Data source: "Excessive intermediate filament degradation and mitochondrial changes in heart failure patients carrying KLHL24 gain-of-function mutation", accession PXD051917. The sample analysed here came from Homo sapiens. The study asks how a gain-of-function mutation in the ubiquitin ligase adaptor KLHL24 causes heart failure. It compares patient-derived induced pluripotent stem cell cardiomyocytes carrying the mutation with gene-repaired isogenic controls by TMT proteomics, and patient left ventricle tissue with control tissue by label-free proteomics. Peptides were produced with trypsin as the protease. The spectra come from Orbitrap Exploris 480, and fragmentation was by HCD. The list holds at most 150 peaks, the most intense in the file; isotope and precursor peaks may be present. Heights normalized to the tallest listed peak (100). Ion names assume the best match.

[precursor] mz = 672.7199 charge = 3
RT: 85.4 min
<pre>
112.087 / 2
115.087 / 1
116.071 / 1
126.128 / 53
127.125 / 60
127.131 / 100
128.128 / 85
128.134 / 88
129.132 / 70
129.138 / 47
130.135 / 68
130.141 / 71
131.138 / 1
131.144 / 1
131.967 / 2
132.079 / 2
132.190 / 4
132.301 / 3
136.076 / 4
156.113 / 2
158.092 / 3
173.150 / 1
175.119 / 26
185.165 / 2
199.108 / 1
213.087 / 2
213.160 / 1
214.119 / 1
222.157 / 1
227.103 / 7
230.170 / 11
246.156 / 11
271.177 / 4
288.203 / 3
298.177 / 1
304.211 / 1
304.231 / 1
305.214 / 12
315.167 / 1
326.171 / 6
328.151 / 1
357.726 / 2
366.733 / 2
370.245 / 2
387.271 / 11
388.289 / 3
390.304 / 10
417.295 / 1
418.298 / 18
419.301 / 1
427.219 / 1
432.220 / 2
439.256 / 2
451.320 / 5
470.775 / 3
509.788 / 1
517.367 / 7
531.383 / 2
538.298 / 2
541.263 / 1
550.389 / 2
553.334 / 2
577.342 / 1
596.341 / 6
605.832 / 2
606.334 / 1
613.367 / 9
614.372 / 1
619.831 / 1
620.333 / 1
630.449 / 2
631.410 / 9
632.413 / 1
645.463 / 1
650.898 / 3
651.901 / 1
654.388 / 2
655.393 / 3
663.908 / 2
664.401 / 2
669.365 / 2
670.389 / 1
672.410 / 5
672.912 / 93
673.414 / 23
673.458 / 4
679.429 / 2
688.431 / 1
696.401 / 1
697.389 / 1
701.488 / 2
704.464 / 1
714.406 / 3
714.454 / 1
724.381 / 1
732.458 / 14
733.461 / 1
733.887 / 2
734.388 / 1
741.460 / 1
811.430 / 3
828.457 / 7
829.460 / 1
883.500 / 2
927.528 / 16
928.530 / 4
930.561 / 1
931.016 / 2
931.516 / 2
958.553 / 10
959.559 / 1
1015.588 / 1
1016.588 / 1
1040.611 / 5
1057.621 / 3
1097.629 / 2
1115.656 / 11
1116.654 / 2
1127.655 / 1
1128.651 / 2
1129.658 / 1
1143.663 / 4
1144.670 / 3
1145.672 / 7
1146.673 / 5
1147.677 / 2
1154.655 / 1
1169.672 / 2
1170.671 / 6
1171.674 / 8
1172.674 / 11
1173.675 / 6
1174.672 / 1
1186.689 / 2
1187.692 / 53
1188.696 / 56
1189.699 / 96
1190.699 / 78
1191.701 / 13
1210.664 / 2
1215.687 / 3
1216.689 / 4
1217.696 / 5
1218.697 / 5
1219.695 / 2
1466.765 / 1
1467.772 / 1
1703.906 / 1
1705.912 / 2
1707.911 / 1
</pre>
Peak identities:
451.320 → y1
550.389 → y2
679.429 → y3
509.788 → b6(2+)
538.298 → b7(2+)
619.831 → b8(2+)
669.365 → b9(2+)
1466.765 → b10
733.887 → b10(2+)
741.460 → b4-NH3
112.087 → imm. R-NH3
136.076 → imm. Y
305.214 → whole tag
126.128 → tag reporter
127.125 → tag reporter
127.131 → tag reporter
128.128 → tag reporter
128.134 → tag reporter
129.132 → tag reporter
129.138 → tag reporter
130.135 → tag reporter
130.141 → tag reporter
131.138 → tag reporter
131.144 → tag reporter
620.333 → b8(2+) 13C
734.388 → b10(2+) 13C
1467.772 → b10 13C
Interpretation: [TMTpro]-RTPVMEGYVEVK[TMTpro] (prob. 0.90)
Molecular formula: C78[13C]14H152N18[15N]4O25S; Precursor error: +0.4 ppm; Intensity explained: 45%; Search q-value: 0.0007; Protein's organism: Homo sapiens; Order taken from the database: R1-E6